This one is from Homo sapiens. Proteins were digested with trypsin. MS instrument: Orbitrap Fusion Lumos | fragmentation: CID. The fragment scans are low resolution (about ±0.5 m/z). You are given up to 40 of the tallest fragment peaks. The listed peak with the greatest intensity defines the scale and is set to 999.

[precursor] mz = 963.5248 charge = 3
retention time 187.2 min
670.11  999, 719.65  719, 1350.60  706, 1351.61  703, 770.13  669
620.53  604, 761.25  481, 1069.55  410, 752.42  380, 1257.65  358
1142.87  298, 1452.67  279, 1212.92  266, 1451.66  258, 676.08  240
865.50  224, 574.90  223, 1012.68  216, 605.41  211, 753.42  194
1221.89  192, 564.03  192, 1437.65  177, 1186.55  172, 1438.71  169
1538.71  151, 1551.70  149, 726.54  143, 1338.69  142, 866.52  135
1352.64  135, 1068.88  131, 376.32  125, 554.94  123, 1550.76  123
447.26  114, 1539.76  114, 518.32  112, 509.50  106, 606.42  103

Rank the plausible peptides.
(tmt)-GHQLSITC(cam)LVVTPDDSAIFSAAK(tmt)
Confidence in the match: confident, 99%

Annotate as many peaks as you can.
376.32: y1 | 447.26: y2 | 518.32: y3 | 564.03: b8^2 | 605.41: y4 | 606.42: y4 iso1 | 620.53: b9^2 | 670.11: b10^2 | 676.08: y11^2 | 719.65: b11^2 | 726.54: y12^2 | 752.42: y5 or b5 | 770.13: b12^2 | 865.50: y6 or b6 | 1012.68: y17^2 or b17^2 | 1068.88: y18^2 or b18^2 | 1142.87: b19^2 | 1186.55: b20^2 | 1221.89: b21^2 | 1338.69: b10 | 1350.60: y11 | 1351.61: y11 iso1 | 1437.65: b11 | 1438.71: b11 iso1 | 1451.66: y12 | 1452.67: y12 iso1 | 1538.71: b12 | 1539.76: b12 iso1 | 1550.76: y13